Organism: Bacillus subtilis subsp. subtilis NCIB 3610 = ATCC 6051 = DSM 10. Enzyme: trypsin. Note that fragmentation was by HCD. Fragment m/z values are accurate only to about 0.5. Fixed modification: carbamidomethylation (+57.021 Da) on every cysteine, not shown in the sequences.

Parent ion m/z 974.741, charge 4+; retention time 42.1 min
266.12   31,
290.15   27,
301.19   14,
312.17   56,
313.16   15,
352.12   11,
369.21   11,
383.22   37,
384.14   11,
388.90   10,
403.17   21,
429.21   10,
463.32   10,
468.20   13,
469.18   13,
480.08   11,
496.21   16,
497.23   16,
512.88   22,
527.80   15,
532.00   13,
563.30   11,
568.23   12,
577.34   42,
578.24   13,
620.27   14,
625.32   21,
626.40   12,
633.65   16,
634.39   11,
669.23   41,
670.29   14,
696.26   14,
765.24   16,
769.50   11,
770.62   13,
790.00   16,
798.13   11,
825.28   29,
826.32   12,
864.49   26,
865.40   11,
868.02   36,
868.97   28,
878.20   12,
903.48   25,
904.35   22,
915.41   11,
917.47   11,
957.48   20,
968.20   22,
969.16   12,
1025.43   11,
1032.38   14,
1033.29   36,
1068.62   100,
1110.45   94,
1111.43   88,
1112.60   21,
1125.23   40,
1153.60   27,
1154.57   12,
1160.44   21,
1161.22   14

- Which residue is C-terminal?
  R, that is, arginine.

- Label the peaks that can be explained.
  352.12,b3
383.22,b7^2+
480.08,b4
512.88,b9^2+
577.34,b10^2+
669.23,y5
670.29,y5 iso1
765.24,b7
864.49,b8
865.40,b8 iso1
868.02,y14^2+
903.48,y15^2+
1032.38,y17^2+
1110.45,y9
1153.60,b10
1154.57,b10 iso1
1160.44,y20^2+

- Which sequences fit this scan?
  1) LTHKGEVVCELPVDALAEEAPVYHKPSQEPAYYR (0.99)